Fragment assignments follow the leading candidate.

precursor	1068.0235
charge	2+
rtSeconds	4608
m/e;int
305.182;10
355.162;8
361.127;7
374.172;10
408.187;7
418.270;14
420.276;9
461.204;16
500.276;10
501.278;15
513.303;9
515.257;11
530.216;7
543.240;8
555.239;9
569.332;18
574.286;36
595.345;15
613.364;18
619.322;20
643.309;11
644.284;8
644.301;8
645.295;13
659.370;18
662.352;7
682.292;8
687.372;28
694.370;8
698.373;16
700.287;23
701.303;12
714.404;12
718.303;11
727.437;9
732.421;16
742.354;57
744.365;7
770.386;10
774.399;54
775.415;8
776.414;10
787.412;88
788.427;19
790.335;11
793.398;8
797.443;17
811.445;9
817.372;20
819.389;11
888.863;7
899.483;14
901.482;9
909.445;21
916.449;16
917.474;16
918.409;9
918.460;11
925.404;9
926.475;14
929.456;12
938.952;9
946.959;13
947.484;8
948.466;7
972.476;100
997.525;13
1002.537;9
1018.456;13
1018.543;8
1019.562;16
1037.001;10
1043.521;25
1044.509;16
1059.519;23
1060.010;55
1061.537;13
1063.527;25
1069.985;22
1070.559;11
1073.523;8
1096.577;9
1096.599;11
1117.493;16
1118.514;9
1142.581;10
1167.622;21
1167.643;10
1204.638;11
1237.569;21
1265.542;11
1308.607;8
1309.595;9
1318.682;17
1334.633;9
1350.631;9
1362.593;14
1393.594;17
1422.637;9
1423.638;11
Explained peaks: 305.182: y(3); 418.270: y(4); 700.287: b(6)-H2O; 714.404: y(8)-H2O; 718.303: b(6); 732.421: y(8); 817.372: b(7); 899.483: y(10)-H2O; 909.445: y(18)-H2O++; 918.460: y(18)++; 946.959: y(19)++; 1018.543: y(11); 1059.519: p-NH3++; 1117.493: b(10); 1204.638: y(12); 1318.682: y(14)
Interpretation: EIGW[+15.9949]TDVGGWTGQGGSILGTK (0.35); or anything else (0.65)

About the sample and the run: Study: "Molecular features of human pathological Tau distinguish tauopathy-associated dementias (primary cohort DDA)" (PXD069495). The material is from Homo sapiens. Conditions of this sample: material: cerebral cortex; clinical group: chronic traumatic encephalopathy; extract: sarkosyl-insoluble fraction. The protease here was trypsin. Instrument for these spectra: timsTOF Pro.